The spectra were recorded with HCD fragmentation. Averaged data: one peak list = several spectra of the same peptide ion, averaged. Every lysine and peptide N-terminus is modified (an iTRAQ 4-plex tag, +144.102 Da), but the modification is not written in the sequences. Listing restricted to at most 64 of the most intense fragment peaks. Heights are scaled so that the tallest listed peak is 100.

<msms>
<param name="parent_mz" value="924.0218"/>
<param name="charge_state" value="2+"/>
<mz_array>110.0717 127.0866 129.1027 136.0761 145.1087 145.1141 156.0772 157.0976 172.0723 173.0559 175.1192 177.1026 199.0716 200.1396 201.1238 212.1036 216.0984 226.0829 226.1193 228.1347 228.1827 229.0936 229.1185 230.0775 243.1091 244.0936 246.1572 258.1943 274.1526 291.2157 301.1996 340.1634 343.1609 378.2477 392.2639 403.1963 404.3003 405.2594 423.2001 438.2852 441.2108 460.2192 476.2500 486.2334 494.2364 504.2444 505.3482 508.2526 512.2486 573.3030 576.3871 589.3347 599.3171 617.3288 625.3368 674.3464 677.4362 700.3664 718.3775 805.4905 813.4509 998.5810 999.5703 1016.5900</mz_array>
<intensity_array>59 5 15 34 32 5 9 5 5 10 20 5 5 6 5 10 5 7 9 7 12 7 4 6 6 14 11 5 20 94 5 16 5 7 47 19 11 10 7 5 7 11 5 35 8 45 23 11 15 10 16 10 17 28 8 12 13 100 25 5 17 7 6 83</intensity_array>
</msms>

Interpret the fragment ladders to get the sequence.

Neutral mass 1846.029 Da (precursor m/z 924.0218, 2+).

Here is the y series, read from the C-terminus and starting from water plus a proton (19.018):
y1 291.2157: +272.1979 = K(+144.10)
y2 392.2639: +101.0482 = T
y3 505.3482: +113.0843 = L/I
y4 576.3871: +71.0389 = A
y5 677.4362: +101.0491 = T
y6 805.4905: +128.0543 = Q
y8 1016.5900: +211.0995 = a gap (could be N + P, in either order)
Step from the final y ion to the whole peptide (MH+): 830.45 = an open gap

The b ladder begins at 1.007 (a proton) and is read from the N-terminus:
b1 274.1526: +273.1453 = E with the terminal +144.10
b2 403.1963: +129.0437 = E
b3 504.2444: +101.0481 = T
b4 617.3288: +113.0844 = L/I
b5 718.3775: +101.0487 = T

Joining the ladders at b 718.3775 and y 1016.5900: 113.08 = L/I

Together the steps give EETLTL<gap 211.0995>QTALTK, with each open stretch written as its mass. L stands for leucine or isoleucine, which have the same mass.

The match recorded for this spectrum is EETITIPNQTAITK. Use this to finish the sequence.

211.0995 Da is PN, whose residues add up to 211.096.
Its calculated mass is 1846.029 Da, and the precursor gives 1846.029.

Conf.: 0.99
Fragment matches: 145.1087 [cleaved tag] | 212.1036 [internal PN] | 243.1091 [internal NQ] | 246.1572 [a1] | 274.1526 [b1] | 291.2157 [y1] | 340.1634 [internal PNQ] | 392.2639 [y2] | 403.1963 [b2] | 441.2108 [internal PNQT] | 476.2500 [a3] | 486.2334 [b3-H2O] | 504.2444 [b3] | 505.3482 [y3] | 512.2486 [internal PNQTA] | 576.3871 [y4] | 589.3347 [a4] | 599.3171 [b4-H2O] | 617.3288 [b4] | 625.3368 [internal PNQTAI] | 677.4362 [y5] | 700.3664 [b5-H2O] | 718.3775 [b5] | 805.4905 [y6] | 813.4509 [b6-H2O] | 998.5810 [y8-H2O] | 999.5703 [y8-NH3] | 1016.5900 [y8]